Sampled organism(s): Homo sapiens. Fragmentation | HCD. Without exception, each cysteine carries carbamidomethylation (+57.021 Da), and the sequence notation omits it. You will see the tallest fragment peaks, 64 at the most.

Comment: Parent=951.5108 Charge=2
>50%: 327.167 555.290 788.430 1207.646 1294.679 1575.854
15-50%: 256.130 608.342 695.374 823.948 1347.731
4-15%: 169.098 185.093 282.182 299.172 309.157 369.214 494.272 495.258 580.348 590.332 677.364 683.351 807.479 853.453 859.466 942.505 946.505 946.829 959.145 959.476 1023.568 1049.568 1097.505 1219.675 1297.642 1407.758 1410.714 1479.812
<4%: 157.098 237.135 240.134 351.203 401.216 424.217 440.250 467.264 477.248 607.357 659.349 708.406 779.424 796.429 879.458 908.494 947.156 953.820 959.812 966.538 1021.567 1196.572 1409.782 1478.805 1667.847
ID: SPAAPALSPSGLGLQPGPER (98%)
Elemental formula: C83H136N24O27
Monoisotopic mass: 1901.0007 Da
Error: +3.3 ppm
Bonds covered: 14 of 19
Taxon: Homo sapiens
Neutral mass: 1901.007 Da
Order taken from the database: S1-P2, P9-S10, P16-G17, P18-R20
Fragment ions: a2 157.098, int PA 169.098, b2 185.093, int PAA 240.134, b3 256.130, int PAL 282.182, a4 299.172, b4-H2O 309.157, b4 327.167, int PALS 369.214, y3 401.216, b5 424.217, a6 467.264, b6-H2O 477.248, b6 495.258, y5 555.290, a7 580.348, b7-H2O 590.332, b7 608.342, b8-H2O 677.364, y6 683.351, b8 695.374, y16-H2O^2+ 779.424, y16^2+ 788.430, y7 796.429, y17^2+ 823.948, y8 853.453, y18^2+ 859.466, b10 879.458, precursor-H2O^2+ 942.505, y9 966.538, a12 1021.567, y10 1023.568, b12 1049.568, y12 1207.646, b14 1219.675, y13 1294.679, b15 1347.731, y14 1407.758, y15 1478.805, y15 iso1 1479.812, y16 1575.854